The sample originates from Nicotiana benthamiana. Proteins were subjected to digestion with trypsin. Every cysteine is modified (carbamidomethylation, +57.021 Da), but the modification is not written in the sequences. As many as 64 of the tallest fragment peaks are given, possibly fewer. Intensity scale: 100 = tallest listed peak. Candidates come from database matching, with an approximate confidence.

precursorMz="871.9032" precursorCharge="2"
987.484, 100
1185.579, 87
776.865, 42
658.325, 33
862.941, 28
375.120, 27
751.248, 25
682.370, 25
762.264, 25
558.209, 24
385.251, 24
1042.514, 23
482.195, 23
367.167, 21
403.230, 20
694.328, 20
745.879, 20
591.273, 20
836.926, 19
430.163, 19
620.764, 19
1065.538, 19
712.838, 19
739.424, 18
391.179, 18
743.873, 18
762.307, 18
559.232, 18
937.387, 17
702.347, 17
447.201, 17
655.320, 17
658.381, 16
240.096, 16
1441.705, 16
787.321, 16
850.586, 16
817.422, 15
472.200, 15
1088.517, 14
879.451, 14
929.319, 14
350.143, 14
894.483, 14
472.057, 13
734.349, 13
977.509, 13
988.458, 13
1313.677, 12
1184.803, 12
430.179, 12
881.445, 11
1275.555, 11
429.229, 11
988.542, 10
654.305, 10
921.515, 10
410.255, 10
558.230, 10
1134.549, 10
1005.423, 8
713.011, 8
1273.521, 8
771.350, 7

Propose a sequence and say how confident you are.
- [Acetyl]-MQQQPTPTSDSDLPR	99%

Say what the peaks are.
385.251  y3
430.179  b3
558.230  b4
702.347  y6
712.838  y13-NH3^2
771.350  y7-H2O
776.865  y14-NH3^2
987.484  y9
1088.517  y10
1185.579  y11
1441.705  y13

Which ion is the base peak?
Ion y9 is the peak at m/z 987.484: the last 9 residues (PTSDSDLPR), charge 1+.